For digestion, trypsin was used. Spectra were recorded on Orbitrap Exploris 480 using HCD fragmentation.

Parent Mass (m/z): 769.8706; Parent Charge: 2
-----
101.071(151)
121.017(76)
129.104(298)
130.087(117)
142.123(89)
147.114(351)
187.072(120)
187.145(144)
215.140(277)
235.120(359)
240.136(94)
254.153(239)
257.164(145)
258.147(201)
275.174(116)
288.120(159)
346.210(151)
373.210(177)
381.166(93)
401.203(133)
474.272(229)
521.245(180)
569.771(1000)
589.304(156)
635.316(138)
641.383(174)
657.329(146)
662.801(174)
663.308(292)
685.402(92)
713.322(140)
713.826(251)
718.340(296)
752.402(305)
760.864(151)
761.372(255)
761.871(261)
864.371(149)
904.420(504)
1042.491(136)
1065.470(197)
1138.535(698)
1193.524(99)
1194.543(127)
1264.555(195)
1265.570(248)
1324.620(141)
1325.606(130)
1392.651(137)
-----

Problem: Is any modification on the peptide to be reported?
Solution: Nope.

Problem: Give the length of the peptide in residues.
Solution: The peptide has 13 residues.

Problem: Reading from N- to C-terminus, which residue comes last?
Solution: K, lysine.

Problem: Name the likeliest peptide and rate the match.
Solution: {"LTGEPHWEDQAQK": 0.99}

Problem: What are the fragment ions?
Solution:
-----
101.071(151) imm Q
121.017(76) ?
129.104(298) y1-H2O
130.087(117) y1-NH3
142.123(89) ?
147.114(351) y1
187.072(120) GE internal
187.145(144) a2
215.140(277) b2
235.120(359) PH internal
240.136(94) ?
254.153(239) b3-H2O
257.164(145) y2-H2O
258.147(201) y2-NH3
275.174(116) y2
288.120(159) TGE internal
346.210(151) y3
373.210(177) a4
381.166(93) ?
401.203(133) b4
474.272(229) y4
521.245(180) y8²⁺
569.771(1000) y9²⁺
589.304(156) y5
635.316(138) b6
641.383(174) ?
657.329(146) ?
662.801(174) y11²⁺
663.308(292) ?
685.402(92) ?
713.322(140) y12²⁺
713.826(251) ?
718.340(296) y6
752.402(305) ?
760.864(151) parent-H2O²⁺
761.372(255) parent-H2O²⁺ isotope
761.871(261) parent-H2O²⁺ 2nd isotope
864.371(149) ?
904.420(504) y7
1042.491(136) ?
1065.470(197) b9
1138.535(698) y9
1193.524(99) b10
1194.543(127) ?
1264.555(195) b11
1265.570(248) ?
1324.620(141) ?
1325.606(130) ?
1392.651(137) ?
-----

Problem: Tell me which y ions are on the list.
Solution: y1, y2, y3, y4, y5, y6, y7, y8, y9, y11 and y12.

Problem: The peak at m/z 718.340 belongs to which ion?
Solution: m/z 718.340 corresponds to y6, i.e. the last 6 residues (EDQAQK), charge 1+.

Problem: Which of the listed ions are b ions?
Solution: b2, b4, b6, b9, b10 and b11.

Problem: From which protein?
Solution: Six-hairpin glycosidase (DEACI_2447, A0A8S0W3K3), residues 524 to 536.